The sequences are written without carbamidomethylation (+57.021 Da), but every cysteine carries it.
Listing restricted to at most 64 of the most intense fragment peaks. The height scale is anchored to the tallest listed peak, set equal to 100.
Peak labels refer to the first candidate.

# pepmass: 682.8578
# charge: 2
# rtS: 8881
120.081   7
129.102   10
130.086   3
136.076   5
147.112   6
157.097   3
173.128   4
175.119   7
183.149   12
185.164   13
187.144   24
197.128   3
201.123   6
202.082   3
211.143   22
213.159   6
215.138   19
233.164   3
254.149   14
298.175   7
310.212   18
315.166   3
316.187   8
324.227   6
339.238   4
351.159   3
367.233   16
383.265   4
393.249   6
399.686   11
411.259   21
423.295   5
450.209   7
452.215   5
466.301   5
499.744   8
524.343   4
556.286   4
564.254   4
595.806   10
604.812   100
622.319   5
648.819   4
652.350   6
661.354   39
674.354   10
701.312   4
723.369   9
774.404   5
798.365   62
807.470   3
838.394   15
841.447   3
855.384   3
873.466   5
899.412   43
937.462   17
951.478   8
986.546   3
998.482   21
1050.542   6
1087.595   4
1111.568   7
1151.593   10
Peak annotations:
604.812 y10++
798.365 y6
899.412 y7
211.143 int PL
998.482 y8
411.259 int PLVT
310.212 int PLV
367.233 b3
254.149 b2
185.164 int LV-CO
183.149 int PL-CO
399.686 y6++
129.102 a1
595.806 b10++
499.744 y8++
1111.568 y9
298.175 int VTP
175.119 y1
450.209 y7++
213.159 int LV
201.123 int VT
466.301 b4
556.286 y9++
173.128 int VT-CO
564.254 y4
701.312 y5
339.238 a3
351.159 y5++
157.097 b1
Match: [Carbamyl]-LPLVTPHTQCR
Match probability: 99%
Formula: C58H97N19O17S | Theoretical neutral mass: 1363.7031 Da | Mass error: -1.5 ppm | Share of listed intensity explained: 63% | Protein's organism: Homo sapiens | Order not shown by the fragments: T8-C10

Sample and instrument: Species sampled: Homo sapiens. The sample: material: cell line; strain: 59M. The peptides come from proteins digested with trypsin. Fragmentation was done with HCD.